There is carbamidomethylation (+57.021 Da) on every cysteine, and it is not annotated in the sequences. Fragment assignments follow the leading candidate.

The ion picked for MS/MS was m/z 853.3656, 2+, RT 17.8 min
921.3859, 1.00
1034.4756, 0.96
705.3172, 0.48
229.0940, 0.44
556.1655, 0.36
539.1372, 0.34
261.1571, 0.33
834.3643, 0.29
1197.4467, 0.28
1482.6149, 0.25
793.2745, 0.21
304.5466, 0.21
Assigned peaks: 261.16: y(2), 705.32: y(6), 834.36: y(7), 921.39: y(8), 1034.48: y(9), 229.09: b(2), 556.17: b(5)-NH3
What it could be: {"NNNDDVLSESNNENK": "very likely"}
Mods: none; Molecular formula: C65H104N22O32; Monoisotopic mass: 1704.7187 Da; Explained intensity: 75%; Bond coverage: 6 of 14; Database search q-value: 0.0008; Neutral mass: 1704.717 Da; Specificity: one end was not made by the enzyme

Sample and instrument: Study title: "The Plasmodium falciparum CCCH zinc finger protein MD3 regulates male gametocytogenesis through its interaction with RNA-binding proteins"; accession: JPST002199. Digest: trypsin. Fragmentation was carried out by HCD.